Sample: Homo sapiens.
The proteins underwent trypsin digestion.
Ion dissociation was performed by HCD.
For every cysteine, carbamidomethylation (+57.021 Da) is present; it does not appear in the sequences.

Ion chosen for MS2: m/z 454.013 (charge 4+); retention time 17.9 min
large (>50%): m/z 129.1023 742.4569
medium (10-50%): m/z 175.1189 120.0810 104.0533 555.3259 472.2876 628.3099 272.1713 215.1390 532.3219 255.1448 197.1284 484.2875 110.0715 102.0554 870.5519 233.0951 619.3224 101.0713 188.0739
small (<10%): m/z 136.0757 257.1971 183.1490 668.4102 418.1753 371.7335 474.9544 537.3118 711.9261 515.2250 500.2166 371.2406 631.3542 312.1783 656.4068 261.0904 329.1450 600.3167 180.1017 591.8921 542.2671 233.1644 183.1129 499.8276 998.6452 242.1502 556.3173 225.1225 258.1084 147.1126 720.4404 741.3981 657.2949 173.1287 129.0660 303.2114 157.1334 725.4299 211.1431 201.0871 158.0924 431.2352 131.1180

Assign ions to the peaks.
175.1189 is y1+, 303.2114 is y2+, 532.3219 is y4+, 742.4569 is y6+, 371.7335 is y6++, 870.5519 is y7+, 998.6452 is y8+, 499.8276 is y8++, 591.8921 is y10++, 656.4068 is y11++, 720.4404 is y12++, 261.0904 is b2+, 158.0924 is y1-NH3+, 725.4299 is y6-NH3+, 711.9261 is y12-NH3++, 233.0951 is a2+, 329.1450 is int. QEA, 101.0713 is immonium Q, 102.0554 is immonium E, 104.0533 is immonium M

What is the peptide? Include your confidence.
MEIQEAIKKPLTQKR (99%)

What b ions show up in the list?
b2.